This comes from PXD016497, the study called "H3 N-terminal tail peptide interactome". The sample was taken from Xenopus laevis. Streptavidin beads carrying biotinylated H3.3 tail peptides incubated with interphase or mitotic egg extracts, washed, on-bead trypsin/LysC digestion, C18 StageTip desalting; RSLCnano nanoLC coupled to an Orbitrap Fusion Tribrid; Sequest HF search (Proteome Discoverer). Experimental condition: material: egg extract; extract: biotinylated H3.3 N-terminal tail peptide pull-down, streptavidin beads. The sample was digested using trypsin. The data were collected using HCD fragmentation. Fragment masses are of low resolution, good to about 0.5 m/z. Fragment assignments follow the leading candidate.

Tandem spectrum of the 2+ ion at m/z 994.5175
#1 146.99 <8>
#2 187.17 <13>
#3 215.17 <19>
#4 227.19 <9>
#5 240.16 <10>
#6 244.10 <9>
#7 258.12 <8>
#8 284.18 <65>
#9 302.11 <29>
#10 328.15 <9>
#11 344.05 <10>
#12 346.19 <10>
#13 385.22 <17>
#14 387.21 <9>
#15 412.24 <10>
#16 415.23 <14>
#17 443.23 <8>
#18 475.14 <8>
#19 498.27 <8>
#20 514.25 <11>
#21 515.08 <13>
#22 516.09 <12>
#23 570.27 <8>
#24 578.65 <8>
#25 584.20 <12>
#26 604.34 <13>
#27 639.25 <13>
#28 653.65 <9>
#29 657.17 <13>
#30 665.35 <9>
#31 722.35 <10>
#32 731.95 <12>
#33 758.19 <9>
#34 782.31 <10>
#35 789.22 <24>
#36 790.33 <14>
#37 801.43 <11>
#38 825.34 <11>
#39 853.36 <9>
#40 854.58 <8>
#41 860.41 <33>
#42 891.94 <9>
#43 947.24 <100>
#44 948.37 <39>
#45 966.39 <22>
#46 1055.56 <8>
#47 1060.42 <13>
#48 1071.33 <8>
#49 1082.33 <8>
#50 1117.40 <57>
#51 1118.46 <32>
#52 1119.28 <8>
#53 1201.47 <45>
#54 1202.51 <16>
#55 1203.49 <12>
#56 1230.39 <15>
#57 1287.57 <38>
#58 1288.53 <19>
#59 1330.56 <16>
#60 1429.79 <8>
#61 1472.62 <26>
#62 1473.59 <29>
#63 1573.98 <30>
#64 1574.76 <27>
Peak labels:
y1: 146.99
y3: 346.19
y4: 475.14
y5: 604.34
y7: 789.22
y8: 860.41
y9: 947.24
y10: 1060.42
y11: 1117.40
y12: 1230.39
y13: 1287.57
y15: 1472.62
b3: 302.11
b4: 415.23
b8: 758.19
y2-NH3: 258.12
y3-H2O: 328.15
b3-H2O: 284.18
b5-H2O: 498.27
b9-H2O: 853.36
a4: 387.21
y7 isotope: 790.33
y9 isotope: 948.37
y11 isotope: 1118.46
y13 isotope: 1288.53
y15 isotope: 1473.59
Possible identities:
1. STLITGQGLGISAGQEEAQK - very strong, 99%
Theoretical neutral mass: 1987.0222 Da; Precursor mass error: -0.9 ppm; Bond coverage: 14 of 19; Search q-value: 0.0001; Observed mass: 1987.020 Da; Order not shown by the fragments: S1-L3, G6-Q7, G14-Q15, A18-Q19